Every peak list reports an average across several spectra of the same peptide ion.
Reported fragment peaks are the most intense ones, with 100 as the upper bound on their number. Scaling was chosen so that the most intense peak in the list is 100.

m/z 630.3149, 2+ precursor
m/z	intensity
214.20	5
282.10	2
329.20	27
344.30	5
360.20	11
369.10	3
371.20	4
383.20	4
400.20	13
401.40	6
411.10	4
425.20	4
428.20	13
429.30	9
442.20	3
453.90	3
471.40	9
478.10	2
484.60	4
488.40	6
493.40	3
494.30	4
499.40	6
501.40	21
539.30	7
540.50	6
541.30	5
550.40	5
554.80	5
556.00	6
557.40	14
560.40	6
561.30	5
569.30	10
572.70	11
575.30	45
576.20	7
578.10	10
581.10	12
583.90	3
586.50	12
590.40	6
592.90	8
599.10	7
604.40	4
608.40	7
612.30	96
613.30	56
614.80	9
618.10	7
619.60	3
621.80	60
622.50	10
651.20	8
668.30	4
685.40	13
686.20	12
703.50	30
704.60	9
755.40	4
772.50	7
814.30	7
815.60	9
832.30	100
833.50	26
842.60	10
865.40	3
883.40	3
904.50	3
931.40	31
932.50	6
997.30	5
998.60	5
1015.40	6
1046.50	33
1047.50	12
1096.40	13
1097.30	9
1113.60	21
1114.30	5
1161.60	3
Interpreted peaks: 214.20 is b2; 329.20 is b3; 360.20 is y3; 400.20 is a4; 411.10 is b4-NH3; 428.20 is b4; 488.40 is y4; 539.30 is b5-H2O; 557.40 is b5 or y5-H2O; 575.30 is y5; 576.20 is y5 13C; 581.10 is y10++; 668.30 is b6-NH3; 685.40 is b6; 703.50 is y6; 704.60 is y6 13C; 755.40 is b7-NH3; 772.50 is b7; 814.30 is y7-H2O; 832.30 is y7; 883.40 is b8-NH3; 931.40 is y8; 932.50 is y8 13C; 1046.50 is y9; 1047.50 is y9 13C; 1096.40 is b10-NH3; 1097.30 is b10-NH3 13C; 1113.60 is b10
Candidate: VNDVEQSQNVK (very high, 99%)
Modifications: none
Calculated monoisotopic mass: 1258.6153 Da
Intensity explained: 46%
Protein: Spindle pole body protein pcp1 (pcp1, Q92351)
Protein positions: 235-245
Taxon: Schizosaccharomyces pombe

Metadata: The sample comes from Schizosaccharomyces pombe. The data were collected using CID fragmentation. Fragment m/z values are accurate only to about 0.5.